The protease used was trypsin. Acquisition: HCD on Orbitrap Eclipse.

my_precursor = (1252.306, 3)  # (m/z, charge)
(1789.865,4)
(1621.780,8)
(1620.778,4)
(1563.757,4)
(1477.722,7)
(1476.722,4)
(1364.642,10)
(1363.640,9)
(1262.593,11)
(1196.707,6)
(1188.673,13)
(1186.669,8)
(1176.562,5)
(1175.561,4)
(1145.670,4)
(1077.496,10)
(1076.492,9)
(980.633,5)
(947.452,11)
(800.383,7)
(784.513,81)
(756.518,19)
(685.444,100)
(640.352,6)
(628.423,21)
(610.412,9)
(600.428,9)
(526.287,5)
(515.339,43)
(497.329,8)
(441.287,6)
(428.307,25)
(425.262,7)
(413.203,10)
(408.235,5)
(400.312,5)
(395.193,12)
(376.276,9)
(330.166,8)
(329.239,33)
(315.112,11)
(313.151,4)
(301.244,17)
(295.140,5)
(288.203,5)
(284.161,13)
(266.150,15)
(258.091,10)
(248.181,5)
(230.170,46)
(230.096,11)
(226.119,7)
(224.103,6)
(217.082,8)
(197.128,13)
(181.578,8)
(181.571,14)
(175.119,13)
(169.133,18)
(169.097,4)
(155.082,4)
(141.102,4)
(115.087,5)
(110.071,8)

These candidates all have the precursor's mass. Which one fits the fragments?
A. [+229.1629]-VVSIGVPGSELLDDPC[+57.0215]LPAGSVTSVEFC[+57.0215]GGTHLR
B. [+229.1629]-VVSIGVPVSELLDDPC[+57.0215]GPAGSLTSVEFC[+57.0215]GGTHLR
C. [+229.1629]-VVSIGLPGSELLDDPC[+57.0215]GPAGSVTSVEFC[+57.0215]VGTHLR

B
Count of matched b and y ions: 17 for A, 21 for B and 9 for C.

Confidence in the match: 0.99
Peaks accounted for:
m/z 110.071: Imm-H
m/z 141.102: int(PA-28)
m/z 155.082: int(GP)
m/z 169.097: int(PA)
m/z 169.133: int(VP-28)
m/z 175.119: y1
m/z 197.128: int(VP)
m/z 217.082: int(SE)
m/z 226.119: int(GPA)
m/z 230.096: int(PC[+57.0215]-28)
m/z 230.170: whole tag
m/z 258.091: int(PC[+57.0215])
m/z 266.150: int(PVS-18)
m/z 284.161: int(PVS)
m/z 288.203: y2
m/z 301.244: a1
m/z 313.151: int(PAGS)
m/z 315.112: int(PC[+57.0215]G)
m/z 329.239: b1
m/z 330.166: int(SEL)
m/z 400.312: a2
m/z 408.235: y3-17
m/z 413.203: int(PVSE)
m/z 425.262: y3
m/z 428.307: b2
m/z 497.329: b3-18
m/z 515.339: b3
m/z 526.287: int(PVSEL)
m/z 600.428: a4
m/z 610.412: b4-18
m/z 628.423: b4
m/z 640.352: y6
m/z 685.444: b5
m/z 756.518: a6
m/z 784.513: b6
m/z 800.383: y7
m/z 947.452: y8
m/z 980.633: b8
m/z 1076.492: y9
m/z 1077.496: y9 M+1
m/z 1175.561: y10
m/z 1176.562: y10 M+1
m/z 1196.707: b10
m/z 1262.593: y11
m/z 1363.640: y12
m/z 1364.642: y12 M+1
m/z 1476.722: y13
m/z 1477.722: y13 M+1
m/z 1563.757: y14
m/z 1620.778: y15
m/z 1621.780: y15 M+1